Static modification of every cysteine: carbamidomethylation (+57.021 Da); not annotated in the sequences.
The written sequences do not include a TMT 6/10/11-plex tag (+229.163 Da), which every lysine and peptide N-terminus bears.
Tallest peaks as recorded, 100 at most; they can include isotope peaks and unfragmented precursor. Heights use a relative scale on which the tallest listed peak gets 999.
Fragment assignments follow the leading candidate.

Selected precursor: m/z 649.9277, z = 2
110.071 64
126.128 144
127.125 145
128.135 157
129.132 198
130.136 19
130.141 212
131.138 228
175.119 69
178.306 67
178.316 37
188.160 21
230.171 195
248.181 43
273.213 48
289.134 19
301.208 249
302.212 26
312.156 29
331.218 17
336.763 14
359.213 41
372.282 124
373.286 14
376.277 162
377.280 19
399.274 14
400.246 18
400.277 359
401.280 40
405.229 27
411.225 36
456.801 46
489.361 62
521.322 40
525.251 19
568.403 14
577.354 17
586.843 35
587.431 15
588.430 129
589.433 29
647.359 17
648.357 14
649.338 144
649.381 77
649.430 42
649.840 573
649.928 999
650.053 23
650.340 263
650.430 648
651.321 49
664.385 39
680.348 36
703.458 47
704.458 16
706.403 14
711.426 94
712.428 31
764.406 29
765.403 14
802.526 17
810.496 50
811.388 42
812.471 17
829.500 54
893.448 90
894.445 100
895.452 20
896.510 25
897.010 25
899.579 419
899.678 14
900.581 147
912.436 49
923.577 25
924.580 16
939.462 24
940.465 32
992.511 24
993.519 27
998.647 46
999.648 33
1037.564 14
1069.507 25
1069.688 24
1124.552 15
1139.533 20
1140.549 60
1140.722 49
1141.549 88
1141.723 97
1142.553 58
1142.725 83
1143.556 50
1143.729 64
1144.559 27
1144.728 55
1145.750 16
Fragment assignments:
  376.277 y1
  489.361 y2
  588.430 y3
  703.458 y4
  802.526 y5
  899.579 y6
  998.647 y7
  301.208 b1
  400.277 b2
  711.426 b5
  810.496 b6
  923.577 b7
  273.213 a1
  372.282 a2
  649.928 parent^2
  312.156 int(PVD)
  411.225 int(VPVD)
  230.171 tag ion
  126.128 tag reporter
  127.125 tag reporter
  128.135 tag reporter
  129.132 tag reporter
  130.136 tag reporter
  130.141 tag reporter
  131.138 tag reporter
  302.212 b1 13C
  373.286 a2 13C
  377.280 y1 13C
  401.280 b2 13C
  589.433 y3 13C
  650.430 parent^2 13C
  704.458 y4 13C
  712.428 b5 13C
  900.581 y6 13C
  924.580 b7 13C
  999.648 y7 13C
Suggested sequence: AVPVDVIK [99%]
PTMs: only the fixed ones | Mass error: +2.6 ppm | Intensity explained: 62% | Backbone bonds with an ion: 7 of 7 | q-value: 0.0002
Further peaks fit a co-eluting peptide: EYELEVMR (2+), giving y1 175.119, y3 405.229, y5 647.359, b3 651.321, b4 764.406, b5 893.448, y7 939.462, b6 992.511

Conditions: The analysed material came from Arabidopsis thaliana. Experimental condition: strain: Col-4; material: seedlings; genotype: wild type; medium: half-strength Murashige and Skoog, 1% sucrose, agar; fraction: 5. Digestion of the proteins employed trypsin. The instrument in this experiment was Orbitrap Fusion Lumos; ions were fragmented by HCD.